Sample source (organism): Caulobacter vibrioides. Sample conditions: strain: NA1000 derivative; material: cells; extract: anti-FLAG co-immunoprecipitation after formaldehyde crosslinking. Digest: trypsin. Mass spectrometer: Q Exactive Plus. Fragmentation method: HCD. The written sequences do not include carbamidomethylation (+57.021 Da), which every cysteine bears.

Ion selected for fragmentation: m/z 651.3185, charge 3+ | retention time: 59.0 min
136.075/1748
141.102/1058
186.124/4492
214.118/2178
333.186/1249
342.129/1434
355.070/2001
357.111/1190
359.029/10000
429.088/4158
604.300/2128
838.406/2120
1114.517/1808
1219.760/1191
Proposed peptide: NVVAPEDIFEAYGVDSAR
Conf.: 90%
Monoisotopic mass: 1950.9323 Da
Mass error: +0.7 ppm
Intensity explained: 47%
Backbone bonds with an ion: 5 of 17
Ion assignments:
imm Y 136.075
a(2) 186.124
b(2) 214.118
y(3) 333.186
int PED 342.129
y(6) 604.300
y(8) 838.406
y(10) 1114.517